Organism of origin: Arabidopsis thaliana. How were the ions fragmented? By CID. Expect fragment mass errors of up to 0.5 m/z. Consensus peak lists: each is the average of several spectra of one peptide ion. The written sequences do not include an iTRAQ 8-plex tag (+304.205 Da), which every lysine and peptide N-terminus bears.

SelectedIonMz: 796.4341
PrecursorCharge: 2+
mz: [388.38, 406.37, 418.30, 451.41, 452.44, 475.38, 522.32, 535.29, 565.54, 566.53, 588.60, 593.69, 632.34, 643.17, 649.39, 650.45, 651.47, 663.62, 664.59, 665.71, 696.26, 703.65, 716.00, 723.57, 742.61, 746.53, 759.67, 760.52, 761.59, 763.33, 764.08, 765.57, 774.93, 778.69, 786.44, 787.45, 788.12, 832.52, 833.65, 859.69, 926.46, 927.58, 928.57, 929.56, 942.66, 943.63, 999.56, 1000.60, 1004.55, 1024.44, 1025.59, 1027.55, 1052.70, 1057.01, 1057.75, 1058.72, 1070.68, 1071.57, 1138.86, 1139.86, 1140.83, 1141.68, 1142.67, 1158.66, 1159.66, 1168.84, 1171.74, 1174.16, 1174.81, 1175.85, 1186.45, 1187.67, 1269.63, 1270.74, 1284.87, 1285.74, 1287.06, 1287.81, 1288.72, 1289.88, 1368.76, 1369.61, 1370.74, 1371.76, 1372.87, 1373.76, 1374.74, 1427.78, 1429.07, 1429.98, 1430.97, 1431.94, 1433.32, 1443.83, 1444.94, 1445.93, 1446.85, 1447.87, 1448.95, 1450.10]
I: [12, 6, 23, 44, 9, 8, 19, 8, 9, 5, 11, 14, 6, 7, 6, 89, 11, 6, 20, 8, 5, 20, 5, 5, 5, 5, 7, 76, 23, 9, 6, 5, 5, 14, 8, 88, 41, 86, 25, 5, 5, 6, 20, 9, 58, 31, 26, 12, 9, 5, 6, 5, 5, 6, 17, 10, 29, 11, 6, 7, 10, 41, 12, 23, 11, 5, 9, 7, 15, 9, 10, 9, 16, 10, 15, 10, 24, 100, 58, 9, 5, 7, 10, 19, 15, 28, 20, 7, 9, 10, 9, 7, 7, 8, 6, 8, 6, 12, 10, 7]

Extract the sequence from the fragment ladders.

Precursor record: m/z 796.4341 | charge 2+ | neutral mass 1590.854 Da.

The y-ion series, read from the C-terminus, with a start of 19.018 (water plus a proton):
y1 451.41: +432.39 = K(+304.21)
y2 522.32: +70.91 = A
y4 664.59: +142.27 = tentatively A + A
y6 942.66: +278.07 = possibly D + Y, or F + M, or M + M(+15.99) (order not shown)
y7 1057.75: +115.09 = D
From the end of the y ladder to the whole peptide (MH+): 534.11 = possibly D + D, or E + T, or M + V, after taking off the terminal +304.21 (order not shown)

Stepping through the b ions from the N-terminus, beginning from a proton (1.007):
b1 406.37: +405.36 = T with the terminal +304.21
b2 535.29: +128.92 = E
b3 650.45: +115.16 = D
b5 928.57: +278.12 = possibly D + Y, or F + M, or M + M(+15.99) (order not shown)
b6 999.56: +70.99 = A
b7 1070.68: +71.12 = A
b8 1141.68: +71.00 = A
MH+ less water exceeds the last b ion by 432.17, corresponding to K(+304.21)

Reading, N- to C-terminus: TED<gap 278.12>AAAK (unresolved stretches are given as masses).

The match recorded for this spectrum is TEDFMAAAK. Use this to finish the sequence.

- FM: calculated 278.109, observed 278.12
Whole peptide: calculated 1590.854 Da, measured 1590.854.

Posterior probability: 0.99
Peak identities: 406.37 -> b1, 451.41 -> y1, 452.44 -> y1 M+1, 522.32 -> y2, 535.29 -> b2, 632.34 -> b3-H2O, 650.45 -> b3, 651.47 -> b3 M+1, 664.59 -> y4, 665.71 -> y4 M+1, 787.45 -> prec-H2O 2+, 928.57 -> b5, 929.56 -> b5 M+1, 942.66 -> y6, 943.63 -> y6 M+1, 999.56 -> b6, 1000.60 -> b6 M+1, 1052.70 -> b7-H2O, 1057.75 -> y7, 1058.72 -> y7 M+1, 1070.68 -> b7, 1071.57 -> b7 M+1, 1141.68 -> b8, 1142.67 -> b8 M+1, 1168.84 -> y8-H2O